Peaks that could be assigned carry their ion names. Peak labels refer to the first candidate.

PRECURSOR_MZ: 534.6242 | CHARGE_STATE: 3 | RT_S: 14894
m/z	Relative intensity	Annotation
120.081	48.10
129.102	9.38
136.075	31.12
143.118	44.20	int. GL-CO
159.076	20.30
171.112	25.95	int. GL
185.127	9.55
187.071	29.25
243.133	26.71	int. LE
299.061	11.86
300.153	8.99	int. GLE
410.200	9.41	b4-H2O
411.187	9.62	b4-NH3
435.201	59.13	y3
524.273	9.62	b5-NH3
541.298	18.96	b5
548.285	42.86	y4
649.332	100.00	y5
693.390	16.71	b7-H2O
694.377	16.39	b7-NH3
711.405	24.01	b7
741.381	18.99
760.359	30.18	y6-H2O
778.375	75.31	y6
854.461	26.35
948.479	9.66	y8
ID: QGLELLGLETLERM (confidence 99%)
Modified residues: none
Bonds covered: 7 of 13
Protein match: Arginine--tRNA ligase (argS, Q88CU1)
Position in protein: 565-578
Taxon: Pseudomonas putida
Observed mass: 1600.851 Da
Stretches of unproven order: Q1-L5, E12-M14

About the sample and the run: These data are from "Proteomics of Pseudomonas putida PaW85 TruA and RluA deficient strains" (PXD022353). The sample under study is from Pseudomonas putida KT2440. Sample details: strain: PaW85 (KT2440 isogenic); material: whole cells; genotype: rluA deletion; medium: M9 glucose + casamino acids; time: mid-log phase. Protein digestion was performed with trypsin. Spectra were acquired on LTQ Orbitrap XL.